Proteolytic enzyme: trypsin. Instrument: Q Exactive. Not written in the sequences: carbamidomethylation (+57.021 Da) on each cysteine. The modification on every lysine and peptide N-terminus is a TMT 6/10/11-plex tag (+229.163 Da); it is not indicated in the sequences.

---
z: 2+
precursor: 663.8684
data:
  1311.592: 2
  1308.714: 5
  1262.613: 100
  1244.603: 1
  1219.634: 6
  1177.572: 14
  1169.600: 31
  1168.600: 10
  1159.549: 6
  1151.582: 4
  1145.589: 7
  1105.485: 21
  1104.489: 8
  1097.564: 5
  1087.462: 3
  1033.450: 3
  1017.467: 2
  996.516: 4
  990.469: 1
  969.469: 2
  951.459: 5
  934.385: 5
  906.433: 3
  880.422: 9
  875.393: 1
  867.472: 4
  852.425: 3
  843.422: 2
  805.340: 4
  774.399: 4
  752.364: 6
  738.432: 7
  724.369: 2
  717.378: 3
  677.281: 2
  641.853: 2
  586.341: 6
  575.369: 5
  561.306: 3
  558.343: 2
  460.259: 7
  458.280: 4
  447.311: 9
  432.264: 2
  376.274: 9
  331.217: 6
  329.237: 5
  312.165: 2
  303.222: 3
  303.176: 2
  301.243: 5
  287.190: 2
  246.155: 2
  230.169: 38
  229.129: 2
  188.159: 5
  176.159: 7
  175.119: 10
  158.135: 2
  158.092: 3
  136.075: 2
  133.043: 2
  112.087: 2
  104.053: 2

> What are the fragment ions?
376.274  y(1) +K
447.311  y(2) +A
575.369  y(3) +Q
738.432  y(4) +Y
867.472  y(5) +E
996.516  y(6) +E
331.217  b(1) +T
460.259  b(2) +E
752.364  b(4) +EY
880.422  b(5) +Q
951.459  b(6) +A
558.343  y(3)-NH3
303.222  a(1)
432.264  a(2)
561.306  a(3)
724.369  a(4)
852.425  a(5)
136.075  immonium Y
230.169  whole tag

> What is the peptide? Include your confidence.
* TEEYQAK: 99%